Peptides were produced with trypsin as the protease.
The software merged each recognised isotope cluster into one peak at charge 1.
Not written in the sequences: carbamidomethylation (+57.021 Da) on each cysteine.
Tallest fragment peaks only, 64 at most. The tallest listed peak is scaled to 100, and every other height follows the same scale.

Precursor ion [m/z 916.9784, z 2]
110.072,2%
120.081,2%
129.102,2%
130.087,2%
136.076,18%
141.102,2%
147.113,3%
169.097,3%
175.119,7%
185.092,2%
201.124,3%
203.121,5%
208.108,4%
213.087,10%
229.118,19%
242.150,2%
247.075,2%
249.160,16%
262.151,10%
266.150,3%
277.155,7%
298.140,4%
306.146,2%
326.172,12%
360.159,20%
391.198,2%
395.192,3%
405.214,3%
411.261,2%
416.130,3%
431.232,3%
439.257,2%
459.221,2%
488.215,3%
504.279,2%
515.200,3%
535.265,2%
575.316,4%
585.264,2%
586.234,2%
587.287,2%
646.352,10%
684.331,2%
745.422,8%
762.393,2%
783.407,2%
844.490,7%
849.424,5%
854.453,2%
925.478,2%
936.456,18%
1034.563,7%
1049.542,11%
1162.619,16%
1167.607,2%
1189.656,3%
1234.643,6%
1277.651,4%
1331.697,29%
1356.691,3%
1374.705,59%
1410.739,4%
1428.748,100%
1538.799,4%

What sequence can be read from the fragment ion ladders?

The uncharged mass of the precursor at m/z 916.9784 (2+) is 1831.942 Da.

From the C-terminus, the y series, with water plus one proton (19.018) as its origin:
y1 175.119: +156.101 = R
y2 262.151: +87.032 = S
y3 391.198: +129.047 = E
y4 504.279: +113.081 = L/I
y5 575.316: +71.037 = A
y6 646.352: +71.036 = A
y7 745.422: +99.070 = V
y8 844.490: +99.068 = V
y9 1034.563: +190.073 = W(+3.99)
y11 1234.643: +200.080 = possibly A + E (order not shown)
y12 1331.697: +97.054 = P
y13 1428.748: +97.051 = P
From the end of the y ladder to the whole peptide (MH+): 404.20 = an open gap

b-ion series, N-terminus onward, starting at 1.007 (a proton):
b2 277.155: +276.148 = possibly L/I + Y (order not shown)
b3 405.214: +128.059 = Q

Putting the steps together: <gap 276.148>QPP<gap 200.080>W[+3.9949]VVAALESR. This is not a full sequence. Leu and Ile weigh the same, so both are written L.

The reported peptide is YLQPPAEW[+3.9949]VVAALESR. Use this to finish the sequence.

- YL: calculated 276.147, observed 276.148
- AE: calculated 200.080, observed 200.080
Calculated mass 1831.947 Da; observed 1831.942 Da.

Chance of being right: 0.90
Peak assignments:
  136.076 Y immonium
  141.102 int(PA-CO)
  169.097 int(PA)
  175.119 y1
  242.150 int(LQ)
  249.160 a2
  262.151 y2
  266.150 int(PPA)
  277.155 b2
  298.140 int(PAE)
  391.198 y3
  395.192 int(PPAE)
  405.214 b3
  488.215 int(PAEW[+3.9949])
  504.279 y4
  575.316 y5
  585.264 int(PPAEW[+3.9949])
  587.287 int(PAEW[+3.9949]V)
  646.352 y6
  684.331 int(PPAEW[+3.9949]V)
  745.422 y7
  844.490 y8
  1034.563 y9
  1234.643 y11
  1331.697 y12
  1410.739 y13-H2O
  1428.748 y13
  1538.799 y14-H2O